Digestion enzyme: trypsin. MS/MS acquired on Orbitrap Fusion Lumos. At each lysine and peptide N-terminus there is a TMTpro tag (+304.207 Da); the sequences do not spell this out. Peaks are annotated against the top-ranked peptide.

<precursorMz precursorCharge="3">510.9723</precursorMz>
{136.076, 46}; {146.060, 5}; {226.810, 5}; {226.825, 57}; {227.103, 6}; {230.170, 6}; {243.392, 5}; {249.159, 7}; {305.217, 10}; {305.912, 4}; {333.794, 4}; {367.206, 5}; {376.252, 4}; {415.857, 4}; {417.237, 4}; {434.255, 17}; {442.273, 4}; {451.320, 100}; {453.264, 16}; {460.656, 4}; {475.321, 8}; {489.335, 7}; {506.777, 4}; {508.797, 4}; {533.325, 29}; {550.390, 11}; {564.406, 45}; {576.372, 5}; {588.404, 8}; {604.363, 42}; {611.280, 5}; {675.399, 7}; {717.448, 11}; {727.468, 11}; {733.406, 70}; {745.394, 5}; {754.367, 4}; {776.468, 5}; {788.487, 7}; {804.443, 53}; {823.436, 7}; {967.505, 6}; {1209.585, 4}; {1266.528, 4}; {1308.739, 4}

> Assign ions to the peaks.
451.32 y1+, 564.41 y2+, 727.47 y3+, 434.26 b1+, 533.33 b2+, 604.36 b3+, 733.41 b4+, 804.44 b5+, 967.51 b6+, 576.37 a3+, 136.08 Y immonium, 305.22 cleaved tag

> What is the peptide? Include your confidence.
EVAEAYLK
Assignment confidence: 0.99

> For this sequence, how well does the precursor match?
The calculated m/z is 510.9723, so the error is 0.0 ppm.

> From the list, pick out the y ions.
y1, y2 and y3.

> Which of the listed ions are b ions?
b1, b2, b3, b4, b5 and b6.